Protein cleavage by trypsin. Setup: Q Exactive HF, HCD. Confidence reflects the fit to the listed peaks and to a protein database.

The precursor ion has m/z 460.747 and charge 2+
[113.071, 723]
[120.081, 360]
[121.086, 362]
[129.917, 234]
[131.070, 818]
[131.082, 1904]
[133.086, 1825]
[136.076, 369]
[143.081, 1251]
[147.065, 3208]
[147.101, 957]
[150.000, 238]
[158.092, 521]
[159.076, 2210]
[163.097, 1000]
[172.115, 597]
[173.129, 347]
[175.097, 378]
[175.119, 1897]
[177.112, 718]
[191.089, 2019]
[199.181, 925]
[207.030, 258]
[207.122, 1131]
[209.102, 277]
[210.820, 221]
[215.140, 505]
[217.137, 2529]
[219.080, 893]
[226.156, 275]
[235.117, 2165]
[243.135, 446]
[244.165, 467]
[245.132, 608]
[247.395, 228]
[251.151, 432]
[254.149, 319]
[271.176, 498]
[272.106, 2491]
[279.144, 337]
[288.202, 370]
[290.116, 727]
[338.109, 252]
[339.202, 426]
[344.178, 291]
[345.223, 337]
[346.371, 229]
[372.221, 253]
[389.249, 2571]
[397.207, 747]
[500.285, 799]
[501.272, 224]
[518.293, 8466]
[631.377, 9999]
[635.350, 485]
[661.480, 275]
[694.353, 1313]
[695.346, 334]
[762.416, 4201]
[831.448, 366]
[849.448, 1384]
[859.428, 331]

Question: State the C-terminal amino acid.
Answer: Arginine, R.

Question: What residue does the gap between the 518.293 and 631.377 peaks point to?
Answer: Taking the difference yields 113.084, in agreement with leucine or isoleucine (L/I), residue mass 113.084.

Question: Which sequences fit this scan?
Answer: {"ASMLETLR": "99%"}

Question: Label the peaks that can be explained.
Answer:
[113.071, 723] none
[120.081, 360] none
[121.086, 362] none
[129.917, 234] none
[131.070, 818] none
[131.082, 1904] a2
[133.086, 1825] none
[136.076, 369] none
[143.081, 1251] none
[147.065, 3208] none
[147.101, 957] none
[150.000, 238] none
[158.092, 521] y1-NH3
[159.076, 2210] b2
[163.097, 1000] none
[172.115, 597] none
[173.129, 347] none
[175.097, 378] none
[175.119, 1897] y1
[177.112, 718] none
[191.089, 2019] none
[199.181, 925] none
[207.030, 258] none
[207.122, 1131] none
[209.102, 277] none
[210.820, 221] none
[215.140, 505] int(TL)
[217.137, 2529] int(ML-CO)
[219.080, 893] int(SM)
[226.156, 275] none
[235.117, 2165] none
[243.135, 446] int(LE)
[244.165, 467] none
[245.132, 608] int(ML)
[247.395, 228] none
[251.151, 432] none
[254.149, 319] none
[271.176, 498] y2-NH3
[272.106, 2491] b3-H2O
[279.144, 337] none
[288.202, 370] y2
[290.116, 727] b3
[338.109, 252] none
[339.202, 426] none
[344.178, 291] int(LET)
[345.223, 337] none
[346.371, 229] none
[372.221, 253] y3-NH3
[389.249, 2571] y3
[397.207, 747] none
[500.285, 799] y4-H2O
[501.272, 224] none
[518.293, 8466] y4
[631.377, 9999] y5
[635.350, 485] none
[661.480, 275] none
[694.353, 1313] none
[695.346, 334] none
[762.416, 4201] y6
[831.448, 366] none
[849.448, 1384] y7
[859.428, 331] none